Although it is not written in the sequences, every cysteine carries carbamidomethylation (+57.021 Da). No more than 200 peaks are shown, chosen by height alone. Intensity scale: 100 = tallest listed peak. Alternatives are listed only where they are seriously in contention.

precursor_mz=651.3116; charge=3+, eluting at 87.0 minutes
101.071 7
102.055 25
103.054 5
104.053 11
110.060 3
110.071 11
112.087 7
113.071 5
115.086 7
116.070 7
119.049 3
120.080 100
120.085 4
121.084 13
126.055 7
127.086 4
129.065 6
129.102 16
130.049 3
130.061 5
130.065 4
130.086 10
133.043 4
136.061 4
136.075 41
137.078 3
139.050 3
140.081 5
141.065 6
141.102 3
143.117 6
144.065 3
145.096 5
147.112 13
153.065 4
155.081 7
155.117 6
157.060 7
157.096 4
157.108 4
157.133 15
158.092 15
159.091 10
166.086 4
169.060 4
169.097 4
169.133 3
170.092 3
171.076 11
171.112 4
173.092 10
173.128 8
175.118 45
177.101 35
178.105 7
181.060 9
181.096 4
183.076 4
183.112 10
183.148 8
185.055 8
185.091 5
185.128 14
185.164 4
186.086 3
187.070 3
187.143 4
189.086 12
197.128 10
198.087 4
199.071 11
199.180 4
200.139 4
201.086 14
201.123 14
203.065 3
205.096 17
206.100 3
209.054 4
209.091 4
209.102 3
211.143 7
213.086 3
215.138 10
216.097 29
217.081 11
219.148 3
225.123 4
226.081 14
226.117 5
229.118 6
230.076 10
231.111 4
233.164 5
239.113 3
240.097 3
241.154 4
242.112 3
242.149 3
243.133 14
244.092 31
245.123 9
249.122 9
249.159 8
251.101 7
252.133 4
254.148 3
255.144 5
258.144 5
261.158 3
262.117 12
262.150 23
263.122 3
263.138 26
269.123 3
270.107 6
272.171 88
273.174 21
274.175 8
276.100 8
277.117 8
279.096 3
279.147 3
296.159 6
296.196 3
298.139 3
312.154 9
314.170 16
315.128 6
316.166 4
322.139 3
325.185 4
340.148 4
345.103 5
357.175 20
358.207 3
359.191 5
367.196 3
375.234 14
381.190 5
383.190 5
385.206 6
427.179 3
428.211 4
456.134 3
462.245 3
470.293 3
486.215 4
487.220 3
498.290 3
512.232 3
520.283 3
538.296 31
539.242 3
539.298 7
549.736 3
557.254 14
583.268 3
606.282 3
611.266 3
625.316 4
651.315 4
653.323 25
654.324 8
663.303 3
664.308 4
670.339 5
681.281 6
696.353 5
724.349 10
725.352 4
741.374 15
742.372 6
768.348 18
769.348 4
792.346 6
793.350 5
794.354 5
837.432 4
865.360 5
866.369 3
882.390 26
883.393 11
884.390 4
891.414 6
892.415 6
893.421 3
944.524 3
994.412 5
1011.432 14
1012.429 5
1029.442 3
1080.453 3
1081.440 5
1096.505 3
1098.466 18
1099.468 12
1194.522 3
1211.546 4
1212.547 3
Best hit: NEIEALALSENDDYISR
Probability correct: 99%
Mods: none | Molecular formula: C82H130N22O33 | Theoretical neutral mass: 1950.9171 Da | Precursor error: -2.1 ppm | Backbone bonds with an ion: 15 of 16 | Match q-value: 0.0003 | Source protein: Nitrilase and fragile histidine triad fusion protein NitFhit (bma-nft-1, A0A0J9Y2F3) | Order taken from the database: N1-E2
Annotation: 175.118 = y1, 262.150 = y2, 375.234 = y3, 538.296 = y4, 653.323 = y5, 768.348 = y6, 882.390 = y7, 1011.432 = y8, 1098.466 = y9, 549.736 = y9^2, 1211.546 = y10, 606.282 = y10^2, 244.092 = b2, 357.175 = b3, 486.215 = b4, 557.254 = b5, 670.339 = b6, 741.374 = b7, 157.108 = y1-18, 158.092 = y1-17, 245.123 = y2-17, 358.207 = y3-17, 520.283 = y4-18, 865.360 = y7-17, 994.412 = y8-17, 1080.453 = y9-18, 1081.440 = y9-17, 1194.522 = y10-17, 226.081 = b2-18, 340.148 = b3-17, 539.242 = b5-18, 724.349 = b7-17, 837.432 = b8-17, 216.097 = a2, 651.315 = prec^3, 296.159 = int. IEA-18, 314.170 = int. IEA, 345.103 = int. NDD, 385.206 = int. EALA, 102.055 = imm. E, 112.087 = imm. R-17, 136.075 = imm. Y, 137.078 = imm. Y+i, 539.298 = y4+i, 654.324 = y5+i, 725.352 = b7-17+i, 742.372 = b7+i, 769.348 = y6+i, 866.369 = y7-17+i, 883.393 = y7+i, 884.390 = y7+2i, 1012.429 = y8+i, 1099.468 = y9+i, 1212.547 = y10+i

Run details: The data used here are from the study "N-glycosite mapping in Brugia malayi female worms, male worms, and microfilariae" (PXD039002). Taxonomy: Brugia malayi. The study maps N-linked glycosylation sites across the proteome of the filarial parasite Brugia malayi at three host stages: adult female worms, adult male worms and microfilariae. Tryptic peptides were deglycosylated with PNGase F in 18O water, either without enrichment (total) or after Fbs1-GYR enrichment of N-glycopeptides. Each stage sample was a pooled lysate analysed in technical triplicate. Recorded for this sample: material: microfilariae; time: microfilariae; treatment: PNGase F deglycosylation in 18O water; extract: total tryptic peptides (no enrichment). Digest: trypsin. Spectra were recorded on Q Exactive using HCD fragmentation.